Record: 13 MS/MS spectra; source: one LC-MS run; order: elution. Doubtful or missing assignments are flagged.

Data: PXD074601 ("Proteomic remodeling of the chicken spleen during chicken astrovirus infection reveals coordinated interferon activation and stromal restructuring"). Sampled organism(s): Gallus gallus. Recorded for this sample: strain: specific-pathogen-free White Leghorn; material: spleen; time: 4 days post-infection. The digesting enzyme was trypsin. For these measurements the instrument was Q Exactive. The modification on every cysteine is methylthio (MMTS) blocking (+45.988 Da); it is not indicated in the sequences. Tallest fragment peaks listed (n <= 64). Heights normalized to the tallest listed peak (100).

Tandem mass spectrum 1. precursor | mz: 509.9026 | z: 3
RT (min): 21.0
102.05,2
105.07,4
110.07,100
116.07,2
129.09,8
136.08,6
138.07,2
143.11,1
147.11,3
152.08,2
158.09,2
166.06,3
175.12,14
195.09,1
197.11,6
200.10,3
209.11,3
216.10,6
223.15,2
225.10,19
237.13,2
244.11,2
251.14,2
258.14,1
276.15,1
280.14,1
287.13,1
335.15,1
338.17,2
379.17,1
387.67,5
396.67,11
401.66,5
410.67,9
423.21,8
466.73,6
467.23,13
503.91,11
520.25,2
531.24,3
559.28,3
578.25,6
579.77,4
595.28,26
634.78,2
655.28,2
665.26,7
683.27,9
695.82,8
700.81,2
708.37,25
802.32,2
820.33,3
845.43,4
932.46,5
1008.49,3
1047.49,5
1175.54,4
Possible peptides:
1. HSQQDSHIQYER | 0.99
Mods: none
Calculated monoisotopic mass: 1526.6862 Da
Mass error: -0.2 ppm
Share of listed intensity explained: 78%
Taxon: Gallus gallus
Fragment matches: immonium H (110.07); y4 (595.28); y5 (708.37); b2 (225.10); y1 (175.12); y3 (467.23); b6 (683.27); b7 2+ (410.67); y11 2+ (695.82); y6 2+ (423.21); b6-H2O (665.26); immonium Y (136.08); a2 (197.11); y7 2+ (466.73); y4-NH3 (578.25); internal SQ (216.10); b7-H2O 2+ (401.66); y7 (932.46); y8 (1047.49); y9-NH3 2+ (579.77); y6 (845.43); y9 (1175.54); b7 (820.33); b9 2+ (531.24); a6 (655.28); y1-NH3 (158.09); immonium E (102.05); b7-H2O (802.32); y2-NH3 (287.13); b3-H2O (335.15)

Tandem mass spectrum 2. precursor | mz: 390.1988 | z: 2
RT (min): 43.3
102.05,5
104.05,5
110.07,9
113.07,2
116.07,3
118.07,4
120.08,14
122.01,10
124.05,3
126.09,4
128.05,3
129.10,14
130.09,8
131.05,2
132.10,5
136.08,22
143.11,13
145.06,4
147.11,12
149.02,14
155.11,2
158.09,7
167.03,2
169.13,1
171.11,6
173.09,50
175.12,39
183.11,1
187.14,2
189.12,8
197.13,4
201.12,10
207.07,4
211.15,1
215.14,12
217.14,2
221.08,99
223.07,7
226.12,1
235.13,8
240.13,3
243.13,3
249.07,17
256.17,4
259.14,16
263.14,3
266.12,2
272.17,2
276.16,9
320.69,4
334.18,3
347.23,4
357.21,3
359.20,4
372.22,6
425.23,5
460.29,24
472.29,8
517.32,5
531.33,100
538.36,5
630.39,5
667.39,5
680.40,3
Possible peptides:
1. CVAALTR | 0.80
Fragment matches: y5 (531.33); a2 (221.08); y4 (460.29); b2 (249.07); y2-NH3 (259.14); a1 (122.01); y1-NH3 (158.09); y3-NH3 (372.22); internal VA (171.11); y6 (630.39); internal AAL (256.17); internal AALT (357.21)

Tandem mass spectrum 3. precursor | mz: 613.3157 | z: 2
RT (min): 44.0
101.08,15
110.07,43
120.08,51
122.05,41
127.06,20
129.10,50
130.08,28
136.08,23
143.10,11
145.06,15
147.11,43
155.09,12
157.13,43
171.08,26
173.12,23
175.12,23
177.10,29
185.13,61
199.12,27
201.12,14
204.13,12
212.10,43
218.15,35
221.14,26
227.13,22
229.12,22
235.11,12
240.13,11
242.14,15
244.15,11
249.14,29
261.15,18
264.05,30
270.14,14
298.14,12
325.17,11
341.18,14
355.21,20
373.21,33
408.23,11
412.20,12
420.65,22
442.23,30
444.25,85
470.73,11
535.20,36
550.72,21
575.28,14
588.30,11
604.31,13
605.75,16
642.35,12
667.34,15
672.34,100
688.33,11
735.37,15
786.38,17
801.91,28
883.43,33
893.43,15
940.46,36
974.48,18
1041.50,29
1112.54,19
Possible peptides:
1. IATGPNPMPEAK | 0.99
Mods: none
Calculated monoisotopic mass: 1224.6173 Da
Mass error: -0.3 ppm
Share of listed intensity explained: 33%
Fragment matches: y6 (672.34); y4 (444.25); b2 (185.13); a2 (157.13); y9 (940.46); y2 (218.15); y8 (883.43); y8 2+ (442.23); y10 (1041.50); y11 (1112.54); y7 (786.38); y5 (575.28); prec-H2O 2+ (604.31); internal PEA (298.14); y9 2+ (470.73)

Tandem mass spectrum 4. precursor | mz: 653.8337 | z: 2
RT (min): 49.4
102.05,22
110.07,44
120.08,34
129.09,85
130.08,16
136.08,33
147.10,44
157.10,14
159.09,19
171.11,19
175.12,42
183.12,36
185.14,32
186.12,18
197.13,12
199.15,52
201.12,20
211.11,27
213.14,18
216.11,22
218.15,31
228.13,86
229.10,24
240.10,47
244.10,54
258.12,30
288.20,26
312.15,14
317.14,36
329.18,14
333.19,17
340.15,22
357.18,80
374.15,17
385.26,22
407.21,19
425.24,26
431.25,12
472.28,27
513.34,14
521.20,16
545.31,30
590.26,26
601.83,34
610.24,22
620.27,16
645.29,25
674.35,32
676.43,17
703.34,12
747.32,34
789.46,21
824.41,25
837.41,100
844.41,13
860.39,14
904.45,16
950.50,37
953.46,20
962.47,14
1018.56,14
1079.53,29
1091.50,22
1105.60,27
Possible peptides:
1. LNEIYENNVAK | 0.99
Mods: none
Calculated monoisotopic mass: 1305.6565 Da
Mass error: -2.8 ppm
Share of listed intensity explained: 31%
Taxon: Gallus gallus
Fragment matches: y7 (837.41); b2 (228.13); b3 (357.18); y8 (950.50); immonium Y (136.08); y6 (674.35); y2 (218.15); y5 (545.31); y9 (1079.53); b2-NH3 (211.11); immonium E (102.05); b3-NH3 (340.15); y2-NH3 (201.12); internal YENN (521.20); a3 (329.18)

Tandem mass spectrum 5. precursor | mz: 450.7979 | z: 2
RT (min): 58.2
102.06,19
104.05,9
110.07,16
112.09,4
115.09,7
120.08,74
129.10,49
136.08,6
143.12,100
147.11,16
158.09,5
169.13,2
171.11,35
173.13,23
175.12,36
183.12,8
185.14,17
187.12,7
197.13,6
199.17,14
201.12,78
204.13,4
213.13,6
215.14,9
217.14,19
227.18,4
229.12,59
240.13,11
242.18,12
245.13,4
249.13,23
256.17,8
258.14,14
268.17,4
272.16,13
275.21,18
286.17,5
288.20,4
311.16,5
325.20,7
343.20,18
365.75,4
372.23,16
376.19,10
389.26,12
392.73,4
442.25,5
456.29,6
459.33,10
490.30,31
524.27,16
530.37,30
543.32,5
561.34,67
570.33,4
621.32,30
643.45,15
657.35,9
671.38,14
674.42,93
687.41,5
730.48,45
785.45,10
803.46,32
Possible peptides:
1. GLSLAALKK | 0.99
Mods: none
Calculated monoisotopic mass: 899.5804 Da
Mass error: +0.9 ppm
Share of listed intensity explained: 25%
Fragment matches: a2 (143.12); y7 (730.48); b2 (171.11); y5 (530.37); y2 (275.21); internal SLAA (343.20); y1 (147.11); y6 (643.45); b3 (258.14); y4 (459.33); internal LAA (256.17); y7 2+ (365.75)

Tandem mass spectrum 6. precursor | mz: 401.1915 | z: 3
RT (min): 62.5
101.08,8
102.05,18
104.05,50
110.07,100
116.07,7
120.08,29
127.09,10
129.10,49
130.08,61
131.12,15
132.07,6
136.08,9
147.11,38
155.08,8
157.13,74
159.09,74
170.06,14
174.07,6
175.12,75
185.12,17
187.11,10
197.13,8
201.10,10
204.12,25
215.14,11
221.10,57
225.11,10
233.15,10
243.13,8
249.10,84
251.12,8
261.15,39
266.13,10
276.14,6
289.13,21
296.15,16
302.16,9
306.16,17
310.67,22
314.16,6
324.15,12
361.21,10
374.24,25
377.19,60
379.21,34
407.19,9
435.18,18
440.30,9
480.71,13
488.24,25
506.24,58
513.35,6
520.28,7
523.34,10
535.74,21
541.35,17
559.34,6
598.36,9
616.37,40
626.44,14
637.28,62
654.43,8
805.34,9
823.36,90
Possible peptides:
1. LQHWMEAMR | 0.99
Mods: none
Calculated monoisotopic mass: 1200.5532 Da
Mass error: -0.5 ppm
Share of listed intensity explained: 40%
Taxon: Gallus gallus
Fragment matches: immonium H (110.07); y6 (823.36); immonium W (159.09); y5 (637.28); y3 (377.19); y4 (506.24); immonium M (104.05); b3 (379.21); y8-H2O 2+ (535.74); y2-NH3 (289.13); immonium E (102.05); y2 (306.16); y7 2+ (480.71); internal HW (324.15); internal QH (266.13); y6-H2O (805.34)

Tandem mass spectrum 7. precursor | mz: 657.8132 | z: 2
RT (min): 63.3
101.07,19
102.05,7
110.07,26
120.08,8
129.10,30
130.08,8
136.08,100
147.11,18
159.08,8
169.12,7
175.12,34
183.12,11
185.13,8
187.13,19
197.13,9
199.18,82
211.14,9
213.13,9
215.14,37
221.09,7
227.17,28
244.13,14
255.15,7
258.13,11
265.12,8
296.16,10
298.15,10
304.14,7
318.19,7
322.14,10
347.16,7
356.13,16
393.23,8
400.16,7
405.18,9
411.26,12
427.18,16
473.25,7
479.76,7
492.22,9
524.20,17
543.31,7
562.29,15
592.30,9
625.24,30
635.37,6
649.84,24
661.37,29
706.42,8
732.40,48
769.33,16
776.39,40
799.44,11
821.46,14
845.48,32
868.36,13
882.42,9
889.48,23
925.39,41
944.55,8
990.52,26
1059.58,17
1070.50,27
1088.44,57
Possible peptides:
1. IIYGGSVTGGNCK | 0.99
Mods: only the fixed ones
Calculated monoisotopic mass: 1313.6108 Da
Mass error: +0.8 ppm
Share of listed intensity explained: 34%
Taxon: Gallus gallus
Fragment matches: immonium Y (136.08); a2 (199.18); y11 (1088.44); y10 (925.39); y6 (625.24); b2 (227.17); y1 (147.11); y5 (524.20); internal GSV (244.13); y9 (868.36); y1-NH3 (130.08)

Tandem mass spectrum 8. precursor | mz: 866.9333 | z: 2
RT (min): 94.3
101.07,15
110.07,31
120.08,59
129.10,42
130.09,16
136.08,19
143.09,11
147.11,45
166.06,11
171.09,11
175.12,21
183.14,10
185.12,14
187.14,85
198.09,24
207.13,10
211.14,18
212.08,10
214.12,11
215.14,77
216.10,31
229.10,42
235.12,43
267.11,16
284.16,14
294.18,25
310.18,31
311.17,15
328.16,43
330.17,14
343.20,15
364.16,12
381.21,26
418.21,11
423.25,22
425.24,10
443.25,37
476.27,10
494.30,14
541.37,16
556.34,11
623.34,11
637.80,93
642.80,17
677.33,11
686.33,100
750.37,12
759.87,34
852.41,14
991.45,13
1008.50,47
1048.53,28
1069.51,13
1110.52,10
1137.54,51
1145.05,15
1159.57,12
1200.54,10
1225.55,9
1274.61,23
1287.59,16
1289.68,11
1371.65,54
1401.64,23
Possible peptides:
1. TIFPHEGVNDELSFK | 0.99
Mods: none
Calculated monoisotopic mass: 1731.8468 Da
Mass error: +3.0 ppm
Share of listed intensity explained: 57%
Fragment matches: y12 2+ (686.33); y11 2+ (637.80); a2 (187.14); b2 (215.14); immonium F (120.08); y12 (1371.65); y10 (1137.54); y9 (1008.50); y1 (147.11); internal PH (235.12); y13 2+ (759.87); immonium H (110.07); y3 (381.21); y2 (294.18); y11 (1274.61); y1-NH3 (130.09); internal HE (267.11); y7 (852.41); y4 (494.30); internal ELS (330.17); internal PHE (364.16); y12-H2O 2+ (677.33); y5 (623.34); internal VN (214.12); b10 (1110.52)

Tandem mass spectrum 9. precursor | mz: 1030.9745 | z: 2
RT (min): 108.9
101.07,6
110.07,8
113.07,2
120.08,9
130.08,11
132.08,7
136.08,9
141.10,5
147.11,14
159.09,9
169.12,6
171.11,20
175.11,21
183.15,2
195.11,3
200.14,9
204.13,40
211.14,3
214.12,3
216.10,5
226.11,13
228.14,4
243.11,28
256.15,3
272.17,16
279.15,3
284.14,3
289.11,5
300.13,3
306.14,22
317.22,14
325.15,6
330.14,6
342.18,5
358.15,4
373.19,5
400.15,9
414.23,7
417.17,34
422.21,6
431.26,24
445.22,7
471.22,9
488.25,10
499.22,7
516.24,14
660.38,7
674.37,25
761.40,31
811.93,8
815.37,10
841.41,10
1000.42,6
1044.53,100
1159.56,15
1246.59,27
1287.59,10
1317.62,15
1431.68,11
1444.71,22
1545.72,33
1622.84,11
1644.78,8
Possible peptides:
1. SSNQVNNASDPWSGWNIGK | 0.99
Mods: none
Calculated monoisotopic mass: 2059.9348 Da
Mass error: -0.2 ppm
Share of listed intensity explained: 64%
Taxon: Gallus gallus
Fragment matches: y9 (1044.53); y2 (204.13); b4 (417.17); y14 (1545.72); y7 (761.40); y11 (1246.59); y6 (674.37); y4 (431.26); internal IG (171.11); y10 (1159.56); y12 (1317.62); y3 (317.22); b5 (516.24); y1 (147.11); y13 (1431.68); b8 (815.37); a5 (488.25); immonium W (159.09); b4-NH3 (400.15); y15 (1644.78); y4-NH3 (414.23); b5-NH3 (499.22); internal SNQ (330.14); immonium Q (101.07); b3 (289.11); internal NQV (342.18); internal QV (228.14); internal VN (214.12); internal NNA (300.13); internal PW (284.14); internal PW-CO (256.15)

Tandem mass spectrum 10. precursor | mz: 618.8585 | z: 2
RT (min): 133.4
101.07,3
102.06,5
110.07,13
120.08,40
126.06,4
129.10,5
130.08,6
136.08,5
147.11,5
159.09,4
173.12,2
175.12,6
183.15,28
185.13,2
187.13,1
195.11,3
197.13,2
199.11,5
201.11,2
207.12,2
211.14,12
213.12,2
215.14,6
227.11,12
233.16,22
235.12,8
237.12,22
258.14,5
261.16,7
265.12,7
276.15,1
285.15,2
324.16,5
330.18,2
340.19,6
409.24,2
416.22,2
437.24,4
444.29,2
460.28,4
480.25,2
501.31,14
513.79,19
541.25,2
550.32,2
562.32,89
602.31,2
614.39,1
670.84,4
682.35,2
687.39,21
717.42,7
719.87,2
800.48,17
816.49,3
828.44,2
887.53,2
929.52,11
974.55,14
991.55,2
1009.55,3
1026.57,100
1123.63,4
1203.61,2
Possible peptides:
1. LPPELWGVLGR | 0.99
Mods: none
Calculated monoisotopic mass: 1235.7026 Da
Mass error: -0.2 ppm
Share of listed intensity explained: 56%
Taxon: Gallus gallus
Fragment matches: y9 (1026.57); y10 2+ (562.32); a2 (183.15); y6 (687.39); y9 2+ (513.79); y7 (800.48); y5 (501.31); b2 (211.14); y8 (929.52); internal PEL (340.19); internal PPE (324.16); b4 (437.24); y10 (1123.63); y9-NH3 (1009.55); a4 (409.24); internal PELWGV (682.35); b5 (550.32); y4 (444.29)

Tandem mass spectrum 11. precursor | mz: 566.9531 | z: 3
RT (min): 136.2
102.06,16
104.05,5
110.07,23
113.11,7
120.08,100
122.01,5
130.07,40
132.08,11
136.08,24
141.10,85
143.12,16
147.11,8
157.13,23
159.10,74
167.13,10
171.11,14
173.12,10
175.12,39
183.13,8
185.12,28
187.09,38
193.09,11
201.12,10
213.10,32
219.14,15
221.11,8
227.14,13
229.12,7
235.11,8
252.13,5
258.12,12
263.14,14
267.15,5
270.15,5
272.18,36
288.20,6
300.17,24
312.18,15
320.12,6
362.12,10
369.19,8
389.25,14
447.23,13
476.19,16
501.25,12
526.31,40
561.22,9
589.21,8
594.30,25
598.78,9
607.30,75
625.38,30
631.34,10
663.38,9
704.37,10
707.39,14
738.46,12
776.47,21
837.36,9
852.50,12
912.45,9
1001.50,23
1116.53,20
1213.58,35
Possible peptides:
1. LWSVPDCNLVHTLR | 0.99
Mods: only the fixed ones
Calculated monoisotopic mass: 1697.8382 Da
Mass error: -0.4 ppm
Share of listed intensity explained: 34%
Taxon: Gallus gallus
Fragment matches: y10 2+ (607.30); y4 (526.31); y1 (175.12); a2 (272.18); y10 (1213.58); y5 (625.38); b2 (300.17); y8 (1001.50); immonium H (110.07); y9 (1116.53); y3 (389.25); y8 2+ (501.25); y7 (852.50); y6 (738.46); y10-NH3 2+ (598.78); b3-H2O (369.19); internal PDCNL (589.21); y2 (288.20)

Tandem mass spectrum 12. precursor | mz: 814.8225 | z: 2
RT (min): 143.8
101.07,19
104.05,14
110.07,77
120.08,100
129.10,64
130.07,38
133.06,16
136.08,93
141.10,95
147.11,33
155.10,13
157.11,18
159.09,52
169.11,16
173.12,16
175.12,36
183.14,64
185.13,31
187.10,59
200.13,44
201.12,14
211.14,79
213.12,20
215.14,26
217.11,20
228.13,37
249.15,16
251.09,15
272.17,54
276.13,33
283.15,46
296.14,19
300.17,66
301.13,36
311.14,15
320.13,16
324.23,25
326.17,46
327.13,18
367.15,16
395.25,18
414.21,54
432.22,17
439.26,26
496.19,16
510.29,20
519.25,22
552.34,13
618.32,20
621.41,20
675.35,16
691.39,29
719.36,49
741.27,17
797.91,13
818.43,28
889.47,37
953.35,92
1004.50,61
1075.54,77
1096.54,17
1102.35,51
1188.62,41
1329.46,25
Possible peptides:
1. LWNLCPDNMEACK | 0.99
Mods: only the fixed ones
Calculated monoisotopic mass: 1627.6325 Da
Mass error: -1.3 ppm
Share of listed intensity explained: 25%
Taxon: Gallus gallus
Fragment matches: y8 (953.35); b2 (300.17); y1-H2O (129.10); b3 (414.21); a2 (272.17); immonium W (159.09); y9 (1102.35); y1 (147.11); y11 (1329.46); internal PDN (327.13); y6 (741.27); y3 (367.15); y4 (496.19); immonium M (104.05)

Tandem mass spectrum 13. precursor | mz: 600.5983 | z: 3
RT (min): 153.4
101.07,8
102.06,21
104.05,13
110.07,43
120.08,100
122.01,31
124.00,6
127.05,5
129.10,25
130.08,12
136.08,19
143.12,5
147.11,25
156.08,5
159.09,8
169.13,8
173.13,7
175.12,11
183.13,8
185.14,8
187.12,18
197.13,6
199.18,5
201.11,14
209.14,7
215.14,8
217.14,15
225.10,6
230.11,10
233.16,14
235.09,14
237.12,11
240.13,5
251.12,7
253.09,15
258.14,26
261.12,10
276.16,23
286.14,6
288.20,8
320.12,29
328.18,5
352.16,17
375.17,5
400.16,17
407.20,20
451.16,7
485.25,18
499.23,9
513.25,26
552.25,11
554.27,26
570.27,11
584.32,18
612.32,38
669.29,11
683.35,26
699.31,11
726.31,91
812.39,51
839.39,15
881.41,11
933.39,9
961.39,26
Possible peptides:
1. LFDHVAECLGDFMEK | 0.99
Mods: only the fixed ones
Calculated monoisotopic mass: 1798.7728 Da
Mass error: +0.1 ppm
Share of listed intensity explained: 69%
Taxon: Gallus gallus
Fragment matches: immonium F (120.08); y6 (726.31); b7 (812.39); immonium H (110.07); b5 (612.32); internal GDF (320.12); b8 (961.39); y2-H2O (258.14); y4 (554.27); b4 (513.25); b6 (683.35); y1-H2O (129.10); y1 (147.11); y2 (276.16); immonium E (102.06); y3 (407.20); a4 (485.25); a5 (584.32); internal FDH (400.16); internal DHV (352.16); internal DH (253.09); y7 (839.39); a2 (233.16); immonium M (104.05); y5 (669.29); internal FDHV (499.23); internal GDFM (451.16); internal LGD (286.14); internal DH-CO (225.10)